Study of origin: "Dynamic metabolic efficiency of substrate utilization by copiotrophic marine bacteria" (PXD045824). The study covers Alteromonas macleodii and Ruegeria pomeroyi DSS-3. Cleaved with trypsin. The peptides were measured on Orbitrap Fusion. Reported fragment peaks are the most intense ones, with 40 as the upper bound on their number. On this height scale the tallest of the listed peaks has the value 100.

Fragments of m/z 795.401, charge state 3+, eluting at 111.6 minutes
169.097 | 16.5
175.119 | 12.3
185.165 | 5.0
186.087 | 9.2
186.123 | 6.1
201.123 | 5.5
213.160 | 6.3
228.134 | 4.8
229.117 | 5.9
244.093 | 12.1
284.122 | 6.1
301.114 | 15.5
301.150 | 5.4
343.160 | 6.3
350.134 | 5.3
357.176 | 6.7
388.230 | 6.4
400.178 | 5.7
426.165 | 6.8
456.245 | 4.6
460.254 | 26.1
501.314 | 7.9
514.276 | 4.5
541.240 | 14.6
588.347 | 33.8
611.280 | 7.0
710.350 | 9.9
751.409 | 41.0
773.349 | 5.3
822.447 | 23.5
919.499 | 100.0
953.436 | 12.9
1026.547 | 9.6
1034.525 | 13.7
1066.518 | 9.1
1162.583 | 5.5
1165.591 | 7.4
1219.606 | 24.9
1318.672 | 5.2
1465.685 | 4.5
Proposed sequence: GKDYFVQDLVGGADPAYSINVR
ID confidence: 0.99
PTMs: none | Molecular formula: C107H162N28O34 | Theoretical neutral mass: 2383.1808 Da | Share of listed intensity explained: 91% | Backbone bonds with an ion: 16 of 21 | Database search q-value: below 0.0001 | Protein: Phosphoenolpyruvate carboxykinase (ATP) (pckA, Q5LVJ2) | Precursor neutral mass: 2383.181 Da
Explained peaks: 175.12 (y1) | 388.23 (y3) | 501.31 (y4) | 588.35 (y5) | 751.41 (y6) | 822.45 (y7) | 919.50 (y8) | 460.25 (y8 2+) | 1034.53 (y9) | 1162.58 (y11) | 1219.61 (y12) | 1318.67 (y13) | 186.12 (b2) | 301.15 (b3) | 611.28 (b5) | 710.35 (b6) | 953.44 (b8) | 1066.52 (b9) | 1165.59 (b10) | 1465.69 (b14) | 169.10 (b2-NH3) | 284.12 (b3-NH3) | 185.17 (int. LV-CO) | 186.09 (int. GGA) | 201.12 (int. SI) | 213.16 (int. LV) | 228.13 (int. VQ) | 229.12 (int. DL) | 244.09 (int. QD) | 301.11 (int. GGAD) | 343.16 (int. VQD) | 357.18 (int. QDL) | 426.17 (int. DYF) | 456.25 (int. VQDL)